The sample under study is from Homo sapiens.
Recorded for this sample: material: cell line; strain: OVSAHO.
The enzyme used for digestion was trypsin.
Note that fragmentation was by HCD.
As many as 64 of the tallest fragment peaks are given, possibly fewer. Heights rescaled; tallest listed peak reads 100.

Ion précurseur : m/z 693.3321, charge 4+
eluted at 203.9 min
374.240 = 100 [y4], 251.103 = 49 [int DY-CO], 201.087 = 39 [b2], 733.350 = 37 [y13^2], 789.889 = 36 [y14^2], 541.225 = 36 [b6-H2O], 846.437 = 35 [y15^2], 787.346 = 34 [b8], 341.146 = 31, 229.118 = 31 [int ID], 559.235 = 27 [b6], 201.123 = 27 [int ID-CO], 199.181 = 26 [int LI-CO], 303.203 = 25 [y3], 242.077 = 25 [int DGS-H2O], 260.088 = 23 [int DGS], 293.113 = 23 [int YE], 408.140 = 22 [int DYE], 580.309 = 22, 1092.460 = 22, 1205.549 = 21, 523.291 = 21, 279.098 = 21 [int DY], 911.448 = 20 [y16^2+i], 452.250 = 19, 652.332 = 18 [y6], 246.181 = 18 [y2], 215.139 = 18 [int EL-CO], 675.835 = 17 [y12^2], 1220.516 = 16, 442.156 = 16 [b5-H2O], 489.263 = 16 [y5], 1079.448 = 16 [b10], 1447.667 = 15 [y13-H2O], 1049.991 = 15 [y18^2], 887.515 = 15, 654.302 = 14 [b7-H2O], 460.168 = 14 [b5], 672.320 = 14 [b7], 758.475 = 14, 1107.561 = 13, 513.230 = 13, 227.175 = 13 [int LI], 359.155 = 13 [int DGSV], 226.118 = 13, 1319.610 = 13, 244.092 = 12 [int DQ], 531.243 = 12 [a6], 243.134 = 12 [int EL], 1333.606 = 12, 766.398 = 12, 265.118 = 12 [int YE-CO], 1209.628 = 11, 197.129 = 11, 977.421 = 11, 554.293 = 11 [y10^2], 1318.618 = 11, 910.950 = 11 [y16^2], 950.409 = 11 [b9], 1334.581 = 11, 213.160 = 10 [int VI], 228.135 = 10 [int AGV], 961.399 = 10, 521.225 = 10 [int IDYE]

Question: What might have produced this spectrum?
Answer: AEDGSVIDYELIDQDARDLYDAGVK (almost certain)

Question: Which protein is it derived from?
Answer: Annexin A2 (ANXA2, P07355), residues 180 to 204.